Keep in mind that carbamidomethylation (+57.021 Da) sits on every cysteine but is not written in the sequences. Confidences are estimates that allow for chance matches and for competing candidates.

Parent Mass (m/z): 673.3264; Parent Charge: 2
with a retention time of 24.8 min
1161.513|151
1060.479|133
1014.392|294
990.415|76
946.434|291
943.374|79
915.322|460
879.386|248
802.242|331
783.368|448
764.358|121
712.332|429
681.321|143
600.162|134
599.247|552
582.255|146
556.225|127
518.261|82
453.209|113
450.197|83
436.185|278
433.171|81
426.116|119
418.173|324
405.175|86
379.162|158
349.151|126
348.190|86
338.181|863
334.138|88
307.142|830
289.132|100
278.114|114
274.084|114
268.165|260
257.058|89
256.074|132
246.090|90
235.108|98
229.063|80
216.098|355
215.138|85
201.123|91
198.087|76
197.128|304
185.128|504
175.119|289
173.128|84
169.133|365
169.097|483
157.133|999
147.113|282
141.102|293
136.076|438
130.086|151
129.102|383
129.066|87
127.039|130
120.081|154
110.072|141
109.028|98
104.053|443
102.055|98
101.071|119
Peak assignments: {"147.113": "y1", "307.142": "y2", "436.185": "y3", "599.247": "y4", "712.332": "y5", "783.368": "y6", "946.434": "y7", "1060.479": "y8", "1161.513": "y9", "185.128": "b2", "129.102": "y1-H2O", "130.086": "y1-NH3", "289.132": "y2-H2O", "418.173": "y3-H2O", "268.165": "b3-H2O", "157.133": "a2", "197.128": "LT-H2O internal", "198.087": "TN-H2O internal", "215.138": "LT internal", "216.098": "TN internal", "235.108": "YA internal", "278.114": "NY internal", "348.190": "YAL internal", "349.151": "NYA internal", "379.162": "TNY internal", "450.197": "TNYA internal", "102.055": "E immonium", "136.076": "Y immonium"}
Proposed sequence: ALTNYALYECK
Match probability: 0.99
PTMs: only the fixed ones; Formula: C60H92N14O19S; Monoisotopic mass: 1344.6384 Da; Precursor error: -0.1 ppm; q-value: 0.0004; Source protein: Plasmodium RESA N-terminal domain-containing protein (PF3D7_1201000, Q8I635); Taxon: Plasmodium falciparum; Observed mass: 1344.638 Da; Residues whose order the peaks leave open: A1-L2

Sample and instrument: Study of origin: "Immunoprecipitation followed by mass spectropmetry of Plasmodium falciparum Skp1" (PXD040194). The material is from Plasmodium falciparum 3D7. enzyme=trypsin. The mass spectrometer used was Q Exactive HF, with HCD as the fragmentation method.